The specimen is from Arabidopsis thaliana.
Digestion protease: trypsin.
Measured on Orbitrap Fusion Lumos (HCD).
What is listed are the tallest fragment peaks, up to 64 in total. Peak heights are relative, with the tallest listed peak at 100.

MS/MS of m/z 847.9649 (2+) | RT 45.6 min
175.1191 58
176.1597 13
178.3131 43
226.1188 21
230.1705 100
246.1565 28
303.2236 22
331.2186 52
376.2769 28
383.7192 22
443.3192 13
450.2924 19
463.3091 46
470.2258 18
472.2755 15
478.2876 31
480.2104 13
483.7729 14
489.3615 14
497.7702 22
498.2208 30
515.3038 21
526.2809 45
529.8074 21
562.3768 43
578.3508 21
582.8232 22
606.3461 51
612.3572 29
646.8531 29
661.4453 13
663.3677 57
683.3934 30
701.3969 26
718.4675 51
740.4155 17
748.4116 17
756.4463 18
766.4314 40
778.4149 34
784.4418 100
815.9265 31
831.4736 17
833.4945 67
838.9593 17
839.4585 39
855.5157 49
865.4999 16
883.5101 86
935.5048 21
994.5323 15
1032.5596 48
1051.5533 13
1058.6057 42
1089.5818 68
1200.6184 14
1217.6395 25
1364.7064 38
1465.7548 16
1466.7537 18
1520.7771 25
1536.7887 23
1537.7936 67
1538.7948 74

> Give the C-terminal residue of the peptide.
Arginine, symbol R.

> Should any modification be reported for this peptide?
Yep: a TMT 6/10/11-plex tag on the N-terminus.

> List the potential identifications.
[TMT6plex]-TFQGPPHGIQVER - 0.99

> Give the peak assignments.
[(175.1191, "y1"), (230.1705, "tag ion"), (303.2236, "a1"), (331.2186, "b1"), (450.2924, "a2"), (478.2876, "b2"), (497.7702, "b7^2"), (526.2809, "b8^2"), (578.3508, "a3"), (582.8232, "b9^2"), (606.3461, "b3"), (646.8531, "b10^2"), (663.3677, "b4"), (701.3969, "y6"), (838.9593, "precursor-18^2"), (839.4585, "precursor-17^2"), (935.5048, "y8"), (994.5323, "b7"), (1032.5596, "y9"), (1051.5533, "b8"), (1089.5818, "y10"), (1200.6184, "y11-17"), (1217.6395, "y11"), (1364.7064, "y12")]

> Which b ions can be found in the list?
b1, b2, b3, b4, b7, b8, b9 and b10.

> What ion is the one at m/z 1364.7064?
The m/z 1364.7064 peak is y12, meaning the last 12 residues (FQGPPHGIQVER), charge 1+.

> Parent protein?
Ribulose bisphosphate carboxylase large chain (rbcL, O03042), residues 147 to 159; the same sequence is also encoded elsewhere (other genes: 1).

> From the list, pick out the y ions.
y1, y6, y8, y9, y10, y11 and y12.